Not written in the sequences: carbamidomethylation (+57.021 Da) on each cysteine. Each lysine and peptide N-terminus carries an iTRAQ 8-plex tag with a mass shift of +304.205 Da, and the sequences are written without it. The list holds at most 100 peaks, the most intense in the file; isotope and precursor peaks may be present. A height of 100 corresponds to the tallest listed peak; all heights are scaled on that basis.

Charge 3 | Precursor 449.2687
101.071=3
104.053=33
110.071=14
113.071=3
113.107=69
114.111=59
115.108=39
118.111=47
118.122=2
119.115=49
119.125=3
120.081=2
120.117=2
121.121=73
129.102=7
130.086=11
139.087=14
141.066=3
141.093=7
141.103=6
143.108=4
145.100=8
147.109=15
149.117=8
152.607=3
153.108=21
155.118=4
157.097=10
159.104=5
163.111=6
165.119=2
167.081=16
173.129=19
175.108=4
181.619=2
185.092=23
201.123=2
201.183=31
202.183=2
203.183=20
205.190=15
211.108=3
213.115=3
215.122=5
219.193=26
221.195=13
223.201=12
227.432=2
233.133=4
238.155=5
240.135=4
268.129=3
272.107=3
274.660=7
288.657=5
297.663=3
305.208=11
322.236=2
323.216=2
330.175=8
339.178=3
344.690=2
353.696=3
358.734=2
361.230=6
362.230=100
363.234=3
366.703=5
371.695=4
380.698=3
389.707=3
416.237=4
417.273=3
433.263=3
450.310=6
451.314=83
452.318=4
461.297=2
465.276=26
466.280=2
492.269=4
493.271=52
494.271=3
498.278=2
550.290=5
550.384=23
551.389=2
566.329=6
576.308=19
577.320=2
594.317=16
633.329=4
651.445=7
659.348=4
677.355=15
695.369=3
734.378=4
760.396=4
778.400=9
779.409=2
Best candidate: GMTTTVK (prob. 98%)
Modified residues: only the fixed ones; Formula: C44[13C]14H104N14[15N]2O17S; Mass error: -4.0 ppm; Share of listed intensity explained: 62%; Bonds covered: 6 of 6; Source protein: Complement factor H (CFH, A0A452FF76); Residues: 822-828; Residues whose order the peaks leave open: none
Assignments: 362.230 [b1] | 451.314 [y1] | 121.121 [tag reporter] | 113.107 [tag reporter] | 114.111 [tag reporter] | 493.271 [b2] | 119.115 [tag reporter] | 118.111 [tag reporter] | 115.108 [tag reporter] | 104.053 [immonium M] | 465.276 [a2] | 550.384 [y2] | 173.129 [internal TV-CO] | 576.308 [b3-H2O] | 594.317 [b3] | 677.355 [b4-H2O] | 305.208 [intact tag] | 778.400 [b5-H2O] | 566.329 [a3] | 452.318 [y1 M+1] | 363.234 [b1 M+1] | 494.271 [b2 M+1] | 695.369 [b4] | 779.409 [b5-H2O M+1] | 118.122 [tag reporter] | 120.117 [tag reporter] | 466.280 [a2 M+1] | 201.123 [internal TV] | 551.389 [y2 M+1]

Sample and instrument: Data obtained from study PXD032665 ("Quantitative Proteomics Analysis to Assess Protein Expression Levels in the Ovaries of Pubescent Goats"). Sample source (organism): Capra hircus. Digestion protease: trypsin. Spectrometer: Q Exactive HF.